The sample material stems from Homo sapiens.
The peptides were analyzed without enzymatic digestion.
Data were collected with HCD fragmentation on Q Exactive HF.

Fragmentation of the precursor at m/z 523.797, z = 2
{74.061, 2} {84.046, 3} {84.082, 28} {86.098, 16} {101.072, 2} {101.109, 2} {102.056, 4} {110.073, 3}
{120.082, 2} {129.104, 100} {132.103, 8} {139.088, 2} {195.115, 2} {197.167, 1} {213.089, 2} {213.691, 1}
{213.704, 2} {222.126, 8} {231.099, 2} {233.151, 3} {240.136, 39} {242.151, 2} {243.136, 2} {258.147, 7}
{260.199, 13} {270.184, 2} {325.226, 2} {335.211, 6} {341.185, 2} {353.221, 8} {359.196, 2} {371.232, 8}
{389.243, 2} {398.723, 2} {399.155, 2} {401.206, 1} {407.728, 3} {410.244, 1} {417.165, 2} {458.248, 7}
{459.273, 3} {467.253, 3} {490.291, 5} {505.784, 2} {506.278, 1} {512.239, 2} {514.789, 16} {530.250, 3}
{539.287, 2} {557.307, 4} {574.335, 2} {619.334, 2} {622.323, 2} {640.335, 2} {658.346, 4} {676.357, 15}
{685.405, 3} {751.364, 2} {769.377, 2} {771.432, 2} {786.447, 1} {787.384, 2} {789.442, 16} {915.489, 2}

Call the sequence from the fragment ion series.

From precursor m/z 523.797 and charge 2+, the neutral mass comes to 1045.579 Da.

y ions in order from the C-terminus, measured from water plus a proton (19.018):
y1 132.103: +113.085 = L/I
y2 260.199: +128.096 = K
y3 389.243: +129.044 = E
y4 490.291: +101.048 = T
y5 619.334: +129.043 = E
y6 676.357: +57.023 = G
y7 789.442: +113.085 = L/I
How far from the last y ion to MH+? 257.14 = a gap (could be E + K, or R + T, in either order)

We read the b series from the N-terminus, starting from a proton (1.007):
b2 258.147: +257.140 = a gap (could be E + K, or R + T, in either order)
b3 371.232: +113.085 = L/I
b ion 658.346: +287.114 = a gap (could be T + W, in either order)
b ion 787.384: +129.038 = E
b ion 915.489: +128.105 = K
MH+ less water exceeds the last b ion by 113.09, corresponding to L/I

Together the steps give <257.140>LGETEKL, with each open stretch written as its mass. I and L are not distinguished.

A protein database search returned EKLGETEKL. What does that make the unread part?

- EK: calculated 257.138, observed 257.140
Calculated mass 1045.566 Da; observed 1045.579 Da.

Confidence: firm, 99%
Annotation:
132.103,y1
260.199,y2
389.243,y3
490.291,y4
619.334,y5
676.357,y6
789.442,y7
459.273,y8^2
258.147,b2
371.232,b3
658.346,b6
787.384,b7
915.489,b8
458.248,b8^2
771.432,y7-18
240.136,b2-18
353.221,b3-18
410.244,b4-18
539.287,b5-18
640.335,b6-18
769.377,b7-18
102.056,a1
514.789,precursor-18^2
213.089,internal ET-18
231.099,internal ET
341.185,internal TEK-18
359.196,internal TEK
401.206,internal LGET
417.165,internal GETE
74.061,imm(T)
84.046,imm(E-18)
84.082,imm(K-17)
86.098,imm(L/I)
101.109,imm(K)